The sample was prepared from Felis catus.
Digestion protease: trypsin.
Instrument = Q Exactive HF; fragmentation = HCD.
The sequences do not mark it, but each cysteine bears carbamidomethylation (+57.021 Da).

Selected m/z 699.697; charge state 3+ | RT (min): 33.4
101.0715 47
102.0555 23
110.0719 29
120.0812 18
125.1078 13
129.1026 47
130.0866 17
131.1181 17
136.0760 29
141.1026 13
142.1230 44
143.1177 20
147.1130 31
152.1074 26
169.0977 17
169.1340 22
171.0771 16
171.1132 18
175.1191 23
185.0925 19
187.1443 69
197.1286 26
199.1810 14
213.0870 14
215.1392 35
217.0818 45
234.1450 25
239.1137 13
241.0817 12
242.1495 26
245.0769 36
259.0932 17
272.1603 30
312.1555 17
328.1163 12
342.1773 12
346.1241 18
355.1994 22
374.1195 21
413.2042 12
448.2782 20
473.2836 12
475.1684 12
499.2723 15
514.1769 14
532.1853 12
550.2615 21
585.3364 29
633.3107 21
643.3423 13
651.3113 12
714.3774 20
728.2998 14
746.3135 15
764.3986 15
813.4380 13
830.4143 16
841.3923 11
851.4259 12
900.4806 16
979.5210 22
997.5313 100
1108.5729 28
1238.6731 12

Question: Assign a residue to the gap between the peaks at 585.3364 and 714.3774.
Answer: The peaks are 129.0410 apart, matching glutamate (E) with residue mass 129.0426.

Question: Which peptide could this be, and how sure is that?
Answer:
* LTDEETGIIQPSVEHTLSK [0.99]

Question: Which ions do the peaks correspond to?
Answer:
| m/z | ion |
|---|---|
| 101.0715 | Q immonium |
| 102.0555 | E immonium |
| 110.0719 | H immonium |
| 129.1026 | y1-H2O |
| 130.0866 | y1-NH3 |
| 147.1130 | y1 |
| 187.1443 | a2 |
| 197.1286 | b2-H2O |
| 215.1392 | b2 |
| 234.1450 | y2 |
| 272.1603 | internal TGI |
| 312.1555 | b3-H2O |
| 328.1163 | internal TDE-H2O |
| 346.1241 | internal TDE |
| 374.1195 | internal DEE |
| 413.2042 | internal PSVE |
| 448.2782 | y4 |
| 475.1684 | internal TDEE |
| 499.2723 | y9 2+ |
| 550.2615 | internal PSVEH |
| 585.3364 | y5 |
| 651.3113 | internal PSVEHT |
| 714.3774 | y6 |
| 746.3135 | b7 |
| 841.3923 | b8-H2O |
| 900.4806 | y8 |
| 979.5210 | y9-H2O |
| 997.5313 | y9 |
| 1108.5729 | y10-NH3 |
| 1238.6731 | y11 |